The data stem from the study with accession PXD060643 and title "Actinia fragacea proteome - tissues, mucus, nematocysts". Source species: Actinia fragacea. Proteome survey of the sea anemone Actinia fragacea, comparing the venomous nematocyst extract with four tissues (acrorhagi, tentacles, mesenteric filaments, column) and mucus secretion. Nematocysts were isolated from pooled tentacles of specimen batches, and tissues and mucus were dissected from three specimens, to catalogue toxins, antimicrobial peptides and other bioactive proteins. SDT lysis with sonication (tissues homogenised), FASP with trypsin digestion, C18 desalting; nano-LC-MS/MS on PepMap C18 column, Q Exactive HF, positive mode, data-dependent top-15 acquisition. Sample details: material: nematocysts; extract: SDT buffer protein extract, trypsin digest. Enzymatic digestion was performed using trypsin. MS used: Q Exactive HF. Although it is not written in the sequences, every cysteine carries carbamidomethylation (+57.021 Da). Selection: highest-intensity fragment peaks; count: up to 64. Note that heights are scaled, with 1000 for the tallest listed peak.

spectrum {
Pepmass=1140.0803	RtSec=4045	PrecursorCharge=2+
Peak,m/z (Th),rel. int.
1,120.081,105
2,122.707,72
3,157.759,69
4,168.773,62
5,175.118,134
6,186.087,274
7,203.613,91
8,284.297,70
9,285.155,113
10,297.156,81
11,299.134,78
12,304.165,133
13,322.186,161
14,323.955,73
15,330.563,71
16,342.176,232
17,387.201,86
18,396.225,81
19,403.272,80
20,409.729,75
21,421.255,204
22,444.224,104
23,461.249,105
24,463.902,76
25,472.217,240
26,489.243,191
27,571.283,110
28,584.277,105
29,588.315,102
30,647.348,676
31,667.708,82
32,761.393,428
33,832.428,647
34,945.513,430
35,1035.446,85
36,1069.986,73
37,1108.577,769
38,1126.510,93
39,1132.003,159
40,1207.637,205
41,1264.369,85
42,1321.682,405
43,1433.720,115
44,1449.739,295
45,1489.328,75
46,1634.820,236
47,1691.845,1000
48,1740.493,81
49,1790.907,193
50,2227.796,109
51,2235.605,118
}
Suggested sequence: ANVGFVGGQQNVYIANPEVFR
Confidence: 0.99
Alternatives: nothing close
Modifications: none
Elemental formula: C103H155N29O30
Precursor error: -1.5 ppm
Explained intensity: 77%
Backbone bonds with an ion: 17 of 20
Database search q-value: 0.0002
Precursor neutral mass: 2278.146 Da
Order not shown by the fragments: A1-N2, G8-Q9, P17-E18
Explained peaks:
y15	1691.845
y9	1108.577
y5	647.348
y7	832.428
y8	945.513
y6	761.393
y11	1321.682
y12	1449.739
b2	186.087
b5-NH3	472.217
y14	1634.820
b4	342.176
y10	1207.637
y3	421.255
y16	1790.907
b5	489.243
y2	322.186
y1	175.118
int(VGF)	304.165
b3	285.155
b6-NH3	571.283
imm(F)	120.081
a5	461.249
b6	588.315
int(IANP)	396.225